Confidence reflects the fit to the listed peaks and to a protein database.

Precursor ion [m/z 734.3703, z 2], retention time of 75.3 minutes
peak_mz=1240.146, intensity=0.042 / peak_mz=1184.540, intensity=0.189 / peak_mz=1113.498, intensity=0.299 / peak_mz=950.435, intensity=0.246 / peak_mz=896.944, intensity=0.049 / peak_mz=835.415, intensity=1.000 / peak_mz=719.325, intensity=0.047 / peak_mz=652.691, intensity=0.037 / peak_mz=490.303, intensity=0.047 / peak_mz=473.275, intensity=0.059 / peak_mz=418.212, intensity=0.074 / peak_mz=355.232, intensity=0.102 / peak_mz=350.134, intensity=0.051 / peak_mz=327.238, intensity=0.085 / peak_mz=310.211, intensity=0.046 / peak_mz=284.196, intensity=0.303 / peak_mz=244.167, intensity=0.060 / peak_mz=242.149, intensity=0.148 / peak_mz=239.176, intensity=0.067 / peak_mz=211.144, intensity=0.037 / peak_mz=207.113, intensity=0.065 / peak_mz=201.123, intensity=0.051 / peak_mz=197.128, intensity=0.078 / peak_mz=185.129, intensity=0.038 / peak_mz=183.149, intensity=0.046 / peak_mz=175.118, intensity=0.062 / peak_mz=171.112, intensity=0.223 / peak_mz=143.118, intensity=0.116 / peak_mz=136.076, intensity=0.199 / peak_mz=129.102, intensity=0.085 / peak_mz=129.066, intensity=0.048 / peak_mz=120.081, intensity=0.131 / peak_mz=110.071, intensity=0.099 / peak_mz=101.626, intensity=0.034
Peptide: LGLAYDPLSTIC(+45.99)R
Match confidence: 99%
PTMs: methylthio (MMTS) blocking on C12
Formula: C64H106N16O19S2
Calculated mass: 1466.7262 Da
Precursor error: -0.1 ppm
Intensity explained: 77%
Bond coverage: 6 of 12
Protein match: Uncharacterized protein LOC103515273 isoform X1 (LOC103515273, A0A1S3DCW9)
Measured neutral mass: 1466.726 Da
Order taken from the database: L1-G2, P7-C12
Ion assignments: Y immonium = 136.076; a2 = 143.118; b2 = 171.112; y1 = 175.118; internal PL-CO = 183.149; internal LA = 185.129; internal LS = 201.123; internal PL = 211.144; internal GLA = 242.149; b3 = 284.196; a4 = 327.238; internal AYD = 350.134; b4 = 355.232; y7++ = 418.212; y7 = 835.415; y8 = 950.435; y9 = 1113.498; y10 = 1184.540

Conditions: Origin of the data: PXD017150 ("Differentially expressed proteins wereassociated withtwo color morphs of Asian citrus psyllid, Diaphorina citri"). The material is from Diaphorina citri. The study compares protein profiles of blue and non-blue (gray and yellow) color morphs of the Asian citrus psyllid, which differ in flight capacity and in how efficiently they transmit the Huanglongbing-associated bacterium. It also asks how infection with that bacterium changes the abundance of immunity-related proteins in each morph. Proteolysis: trypsin. Data were collected on Q Exactive.